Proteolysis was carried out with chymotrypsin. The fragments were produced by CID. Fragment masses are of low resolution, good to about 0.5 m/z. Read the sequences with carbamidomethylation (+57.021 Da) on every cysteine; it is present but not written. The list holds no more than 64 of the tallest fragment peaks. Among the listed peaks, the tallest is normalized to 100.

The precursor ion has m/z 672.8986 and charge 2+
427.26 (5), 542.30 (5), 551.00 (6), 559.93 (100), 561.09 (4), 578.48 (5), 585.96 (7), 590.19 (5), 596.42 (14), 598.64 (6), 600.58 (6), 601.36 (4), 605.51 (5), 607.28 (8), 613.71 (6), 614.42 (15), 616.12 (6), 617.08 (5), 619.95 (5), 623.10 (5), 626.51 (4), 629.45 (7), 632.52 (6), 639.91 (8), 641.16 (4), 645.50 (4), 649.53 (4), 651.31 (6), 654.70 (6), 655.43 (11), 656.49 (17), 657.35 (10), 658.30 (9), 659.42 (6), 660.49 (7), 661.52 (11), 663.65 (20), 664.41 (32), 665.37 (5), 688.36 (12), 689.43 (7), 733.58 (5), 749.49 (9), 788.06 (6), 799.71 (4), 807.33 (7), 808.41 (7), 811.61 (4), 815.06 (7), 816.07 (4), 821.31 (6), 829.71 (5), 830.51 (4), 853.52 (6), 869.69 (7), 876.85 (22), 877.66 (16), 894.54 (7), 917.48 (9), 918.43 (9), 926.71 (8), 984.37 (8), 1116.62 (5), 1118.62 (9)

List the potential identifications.
LLPVQVVTEHPL
Confidence: secure
Also possible: n/a

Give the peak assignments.
596.42  y5
1118.62  y10
559.93  y10 2+
749.49  b7
1116.62  b10
632.52  b6-H2O
607.28  b11 2+ or y11-H2O 2+
663.65  precursor-H2O 2+

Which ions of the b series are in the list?
b7 and b10.

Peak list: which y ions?
y5 and y10.

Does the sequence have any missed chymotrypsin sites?
Missed cleavages: 1; C-terminal to L1.

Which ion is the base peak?
That's y10 2+ at m/z 559.93, in other words the last 10 residues (PVQVVTEHPL), charge 2+.